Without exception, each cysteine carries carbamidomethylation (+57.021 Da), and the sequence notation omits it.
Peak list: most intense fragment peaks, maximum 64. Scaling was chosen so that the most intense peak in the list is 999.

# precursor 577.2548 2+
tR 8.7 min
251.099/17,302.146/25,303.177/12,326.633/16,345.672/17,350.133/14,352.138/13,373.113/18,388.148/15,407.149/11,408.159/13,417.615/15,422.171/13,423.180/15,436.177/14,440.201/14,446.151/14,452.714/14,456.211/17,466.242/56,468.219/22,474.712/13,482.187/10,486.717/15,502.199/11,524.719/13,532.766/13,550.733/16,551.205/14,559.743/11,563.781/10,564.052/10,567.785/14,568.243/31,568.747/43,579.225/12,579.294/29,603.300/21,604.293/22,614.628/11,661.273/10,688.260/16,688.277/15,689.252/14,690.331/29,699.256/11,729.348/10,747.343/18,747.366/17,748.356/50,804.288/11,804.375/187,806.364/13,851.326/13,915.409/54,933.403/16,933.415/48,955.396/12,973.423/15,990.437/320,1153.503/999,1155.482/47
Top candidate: YGEGGSHYQR
Confidence in the match: 99%
Error: +0.2 ppm
Bonds covered: 8 of 9
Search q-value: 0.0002
Specificity: one end was not made by the enzyme
Peak identities:
* 1153.503 = precursor
* 990.437 = y9
* 804.375 = y7
* 466.242 = y3
* 915.409 = y8-H2O
* 933.415 = y8
* 568.747 = precursor-NH3^2
* 568.243 = precursor-H2O^2
* 690.331 = y5
* 603.300 = y4
* 747.343 = y6
* 345.672 = y5^2
* 973.423 = y9-NH3
* 486.717 = y9-H2O^2
* 688.277 = b7
* 350.133 = b3
* 551.205 = b6
* 851.326 = b8
* 303.177 = y2
* 407.149 = b4
* 729.348 = y6-H2O

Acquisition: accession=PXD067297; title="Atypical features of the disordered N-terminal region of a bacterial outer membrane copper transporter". The material is from Caulobacter vibrioides NA1000. The sample: strain: NA1000; medium: PYE. The peptides come from proteins digested with trypsin. Instrument used: timsTOF Pro.